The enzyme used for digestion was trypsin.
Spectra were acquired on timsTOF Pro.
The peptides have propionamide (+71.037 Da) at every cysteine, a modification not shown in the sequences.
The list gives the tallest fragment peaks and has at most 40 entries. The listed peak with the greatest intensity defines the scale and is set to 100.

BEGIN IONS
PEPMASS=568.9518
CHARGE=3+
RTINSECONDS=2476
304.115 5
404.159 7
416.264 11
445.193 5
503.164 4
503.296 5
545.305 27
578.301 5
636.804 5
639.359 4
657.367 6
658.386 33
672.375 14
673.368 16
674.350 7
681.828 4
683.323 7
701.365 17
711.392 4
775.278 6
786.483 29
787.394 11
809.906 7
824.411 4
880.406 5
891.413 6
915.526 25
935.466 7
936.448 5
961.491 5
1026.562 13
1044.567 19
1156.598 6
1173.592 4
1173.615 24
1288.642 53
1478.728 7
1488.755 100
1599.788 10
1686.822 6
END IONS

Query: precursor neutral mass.
It comes to 1703.834 Da, via (m/z − 1.00728) × 3.

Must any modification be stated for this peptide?
No, there is none to report.

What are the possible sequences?
SESLDEEEKLELQR
How sure: 0.99

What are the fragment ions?
304.115 = b3, 416.264 = y3, 445.193 = int(ESLD), 503.164 = int(DEEE), 545.305 = y4, 578.301 = y9-H2O 2+, 658.386 = y5, 701.365 = y11 2+, 786.483 = y6, 915.526 = y7, 1026.562 = y8-H2O, 1044.567 = y8, 1156.598 = y9-NH3, 1173.615 = y9, 1288.642 = y10, 1488.755 = y12, 1599.788 = y13-H2O

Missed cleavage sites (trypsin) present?
Yes: after K9 (1 in all).

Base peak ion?
The identity of the m/z 1488.755 peak is y12: the last 12 residues (SLDEEEKLELQR), charge 1+.

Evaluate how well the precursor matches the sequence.
Theory gives m/z 568.9477; the error is then +7.1 ppm.